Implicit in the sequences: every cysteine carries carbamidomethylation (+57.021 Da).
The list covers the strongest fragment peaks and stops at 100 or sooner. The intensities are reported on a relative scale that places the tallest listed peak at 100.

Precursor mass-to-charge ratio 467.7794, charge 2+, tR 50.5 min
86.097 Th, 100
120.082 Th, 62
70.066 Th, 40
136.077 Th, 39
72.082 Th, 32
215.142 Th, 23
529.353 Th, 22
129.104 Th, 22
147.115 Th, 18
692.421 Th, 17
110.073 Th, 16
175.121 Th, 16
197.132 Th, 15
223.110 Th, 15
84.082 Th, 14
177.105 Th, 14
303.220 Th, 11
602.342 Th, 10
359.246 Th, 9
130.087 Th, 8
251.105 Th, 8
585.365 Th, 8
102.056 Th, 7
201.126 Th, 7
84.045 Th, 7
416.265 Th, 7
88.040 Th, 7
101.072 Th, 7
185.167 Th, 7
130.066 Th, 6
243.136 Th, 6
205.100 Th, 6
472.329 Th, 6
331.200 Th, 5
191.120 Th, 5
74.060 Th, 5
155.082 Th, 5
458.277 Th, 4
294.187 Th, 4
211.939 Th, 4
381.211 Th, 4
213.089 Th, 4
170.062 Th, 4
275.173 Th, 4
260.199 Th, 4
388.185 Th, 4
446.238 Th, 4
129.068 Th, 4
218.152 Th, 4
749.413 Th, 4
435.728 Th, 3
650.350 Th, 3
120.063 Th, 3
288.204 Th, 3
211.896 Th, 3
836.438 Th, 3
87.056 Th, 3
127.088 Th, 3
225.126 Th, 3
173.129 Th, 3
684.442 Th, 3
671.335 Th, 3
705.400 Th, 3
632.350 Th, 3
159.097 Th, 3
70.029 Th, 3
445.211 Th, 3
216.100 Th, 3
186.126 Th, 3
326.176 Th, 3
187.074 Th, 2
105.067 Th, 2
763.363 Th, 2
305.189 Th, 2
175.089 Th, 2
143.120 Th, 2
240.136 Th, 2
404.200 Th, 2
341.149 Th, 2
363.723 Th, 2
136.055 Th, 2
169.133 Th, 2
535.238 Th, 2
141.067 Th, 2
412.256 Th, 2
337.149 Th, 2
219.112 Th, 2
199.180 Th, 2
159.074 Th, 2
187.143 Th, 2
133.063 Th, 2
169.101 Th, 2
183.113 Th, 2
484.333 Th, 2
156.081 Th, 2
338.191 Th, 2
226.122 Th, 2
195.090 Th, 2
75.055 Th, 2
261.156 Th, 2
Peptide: ELYGLALR (confidence 90%)
Molecular formula: C43H71N11O12; Backbone bonds with an ion: 6 of 7; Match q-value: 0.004; From protein: Golgi resident protein GCP60 (ACBD3, Q9H3P7); Position in protein: 85-92; Observed mass: 933.544 Da
Ion assignments:
- imm E-H2O, 84.05
- imm L/I, 86.10
- a1, 102.06
- imm Y, 136.08
- y1, 175.12
- a2, 215.14
- b2-H2O, 225.13
- b2, 243.14
- y2, 288.20
- y3, 359.25
- b3-H2O, 388.19
- b4-H2O, 445.21
- y4, 472.33
- y5, 529.35
- y6, 692.42

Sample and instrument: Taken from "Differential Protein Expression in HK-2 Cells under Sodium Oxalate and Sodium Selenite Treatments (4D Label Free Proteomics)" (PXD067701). The sample comes from Homo sapiens. Recorded for this sample: strain: HK-2; material: cells. Digestion protease: trypsin. Measured on Q Exactive (HCD).